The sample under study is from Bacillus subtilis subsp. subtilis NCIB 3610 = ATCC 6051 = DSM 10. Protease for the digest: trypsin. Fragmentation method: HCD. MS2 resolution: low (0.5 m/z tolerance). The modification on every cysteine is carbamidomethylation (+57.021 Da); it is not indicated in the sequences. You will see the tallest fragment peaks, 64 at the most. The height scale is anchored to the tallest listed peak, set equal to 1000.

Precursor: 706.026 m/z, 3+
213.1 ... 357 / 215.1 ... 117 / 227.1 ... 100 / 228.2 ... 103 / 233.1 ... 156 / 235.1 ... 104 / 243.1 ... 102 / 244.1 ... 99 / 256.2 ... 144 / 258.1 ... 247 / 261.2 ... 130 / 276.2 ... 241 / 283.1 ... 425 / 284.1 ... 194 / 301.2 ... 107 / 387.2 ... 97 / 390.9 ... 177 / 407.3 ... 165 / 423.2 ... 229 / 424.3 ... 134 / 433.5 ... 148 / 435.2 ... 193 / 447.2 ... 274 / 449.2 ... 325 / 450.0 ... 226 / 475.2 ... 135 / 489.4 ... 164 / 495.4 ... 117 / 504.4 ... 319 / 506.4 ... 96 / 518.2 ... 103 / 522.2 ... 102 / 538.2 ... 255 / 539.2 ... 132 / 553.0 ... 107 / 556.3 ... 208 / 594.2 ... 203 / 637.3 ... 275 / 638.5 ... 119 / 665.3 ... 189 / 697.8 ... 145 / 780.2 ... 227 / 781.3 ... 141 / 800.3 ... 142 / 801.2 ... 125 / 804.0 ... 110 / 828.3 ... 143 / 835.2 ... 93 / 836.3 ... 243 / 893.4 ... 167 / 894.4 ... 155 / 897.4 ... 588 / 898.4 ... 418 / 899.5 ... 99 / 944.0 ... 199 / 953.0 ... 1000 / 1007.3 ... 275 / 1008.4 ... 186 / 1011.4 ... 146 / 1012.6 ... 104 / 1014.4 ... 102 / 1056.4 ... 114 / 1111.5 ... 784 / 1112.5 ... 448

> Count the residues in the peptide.
It has 18 residues.

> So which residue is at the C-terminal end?
Lysine, K.

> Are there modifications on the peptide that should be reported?
No, nothing to report.

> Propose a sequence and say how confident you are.
LVPSLHSEELNPYVDFEK (99%)

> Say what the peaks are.
y2 +EK (276.2) | y3 +F (423.2) | y4 +D (538.2) | y5 +V (637.3) | y6 +Y (800.3) | y7 +P (897.4) | y7(2+) (449.2) | y8 +N (1011.4) | y8(2+) (506.4) | y13(2+) (804.0) | b2 +LV (213.1) | y2-H2O (258.1) | y5+i (638.5) | y7+i (898.4) | y8+i (1012.6)

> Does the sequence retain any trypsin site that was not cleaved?
The peptide contains none.